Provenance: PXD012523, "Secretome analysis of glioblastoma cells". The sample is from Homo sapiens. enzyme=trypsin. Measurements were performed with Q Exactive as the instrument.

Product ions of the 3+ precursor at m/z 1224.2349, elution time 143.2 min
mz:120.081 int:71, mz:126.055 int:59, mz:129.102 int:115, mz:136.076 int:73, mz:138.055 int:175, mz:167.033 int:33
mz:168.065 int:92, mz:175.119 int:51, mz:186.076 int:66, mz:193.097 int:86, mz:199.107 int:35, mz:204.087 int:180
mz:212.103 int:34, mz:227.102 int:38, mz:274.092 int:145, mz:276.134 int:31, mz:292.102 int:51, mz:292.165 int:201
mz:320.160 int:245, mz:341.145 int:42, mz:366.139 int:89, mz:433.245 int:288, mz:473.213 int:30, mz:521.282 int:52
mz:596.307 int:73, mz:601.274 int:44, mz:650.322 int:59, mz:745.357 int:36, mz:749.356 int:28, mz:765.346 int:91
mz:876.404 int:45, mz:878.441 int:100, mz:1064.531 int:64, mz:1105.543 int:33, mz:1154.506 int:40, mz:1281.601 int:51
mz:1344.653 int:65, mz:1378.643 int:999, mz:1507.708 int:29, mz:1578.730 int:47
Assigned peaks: 1378.643 is y12, 433.245 is b3, 320.160 is b2, 292.165 is a2, 878.441 is y7, 765.346 is y6, 193.097 is a1, 136.076 is Y immonium, 596.307 is b4, 120.081 is F immonium, 1064.531 is y9, 650.322 is y5, 521.282 is y4, 1281.601 is y11, 175.119 is y1, 601.274 is int(PNNFQ), 212.103 is int(PN), 276.134 is int(FQ), 473.213 is int(PNNF)
Top hit: [Carbamidomethyl]-YVLYPNNFQFQYDVSSAAQPGC[Carbamidomethyl]SVLDEAFQR (0.40)
Neutral mass: 3669.683 Da